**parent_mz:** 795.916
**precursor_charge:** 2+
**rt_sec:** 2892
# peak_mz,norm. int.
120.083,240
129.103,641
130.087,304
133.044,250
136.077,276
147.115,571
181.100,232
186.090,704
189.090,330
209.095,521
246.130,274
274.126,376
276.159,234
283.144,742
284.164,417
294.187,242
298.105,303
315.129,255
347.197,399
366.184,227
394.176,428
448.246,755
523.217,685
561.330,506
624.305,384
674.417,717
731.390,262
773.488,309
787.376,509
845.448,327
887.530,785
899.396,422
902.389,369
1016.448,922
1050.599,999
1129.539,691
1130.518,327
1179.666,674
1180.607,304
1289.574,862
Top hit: EPGQEYNVLLTAEK
Assignment confidence: 0.99
Mods: none
Calculated monoisotopic mass: 1589.7937 Da
Species: Homo sapiens
Observed mass: 1589.817 Da
Order not shown by the fragments: P2-E5
Fragment matches:
129.103 → y_1-H2O+
130.087 → y_1-NH3+
136.077 → immonium Y
147.115 → y_1+
186.090 → int(GQ)
209.095 → b_2-H2O+
276.159 → y_2+
283.144 → int(PGQ)
347.197 → y_3+
394.176 → b_4-H2O+
448.246 → y_4+
523.217 → b_5-H2O+
561.330 → y_5+
674.417 → y_6+
731.390 → y_13++
773.488 → y_7+
887.530 → y_8+
899.396 → b_8-H2O+
1050.599 → y_9+

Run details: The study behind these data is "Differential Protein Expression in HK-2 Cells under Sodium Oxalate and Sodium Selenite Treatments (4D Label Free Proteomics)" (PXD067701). The biological material was derived from Homo sapiens. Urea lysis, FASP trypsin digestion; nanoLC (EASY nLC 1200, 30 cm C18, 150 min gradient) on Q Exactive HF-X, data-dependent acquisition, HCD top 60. Recorded for this sample: strain: HK-2; material: cells; treatment: sodium oxalate. Proteolysis was carried out with trypsin. Dissociation method: HCD.